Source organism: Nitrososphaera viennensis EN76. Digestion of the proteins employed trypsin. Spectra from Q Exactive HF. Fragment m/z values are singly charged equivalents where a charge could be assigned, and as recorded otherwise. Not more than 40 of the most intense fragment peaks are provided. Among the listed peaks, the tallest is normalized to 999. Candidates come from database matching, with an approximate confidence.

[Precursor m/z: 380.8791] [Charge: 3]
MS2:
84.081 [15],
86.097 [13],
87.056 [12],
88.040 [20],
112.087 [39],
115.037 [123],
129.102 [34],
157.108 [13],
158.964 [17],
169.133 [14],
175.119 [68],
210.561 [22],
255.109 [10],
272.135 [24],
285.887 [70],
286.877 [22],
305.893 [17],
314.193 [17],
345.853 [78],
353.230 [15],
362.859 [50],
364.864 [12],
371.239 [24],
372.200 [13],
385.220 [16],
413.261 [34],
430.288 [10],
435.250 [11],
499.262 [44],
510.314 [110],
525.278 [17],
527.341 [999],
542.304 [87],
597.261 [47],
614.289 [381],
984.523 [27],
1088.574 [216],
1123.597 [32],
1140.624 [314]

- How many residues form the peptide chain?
  Its length is 9 residues.

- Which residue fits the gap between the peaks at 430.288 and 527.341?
  It works out to 97.053, which fits proline (P) (residue mass 97.053).

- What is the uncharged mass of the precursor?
  1139.615 Da, found by subtracting 1.00728 from the m/z and multiplying the difference by 3.

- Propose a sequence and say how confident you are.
  RDINDPVRR
Estimated confidence: very high

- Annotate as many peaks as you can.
  y1 (175.12) | y3 (430.29) | y4 (527.34) | y7^2+ (435.25) | y8 (984.52) | b2 (272.14) | b3 (385.22) | b4 (499.26) | b5 (614.29) | y1-18 (157.11) | y2-17 (314.19) | y3-17 (413.26) | y4-17 (510.31) | b2-17 (255.11) | b5-17 (597.26) | p (1140.62) | int PVR (353.23) | L/I immonium (86.10) | N immonium (87.06) | D immonium (88.04) | R-17 immonium (112.09)

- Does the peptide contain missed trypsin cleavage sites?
  2, after R1 and R8.

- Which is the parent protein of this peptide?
  Sulfurtransferase (NVIE_000340, A0A060HM05), residues 76 to 84.

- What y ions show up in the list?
  y1, y3, y4, y7 and y8.

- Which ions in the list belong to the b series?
  b2, b3, b4 and b5.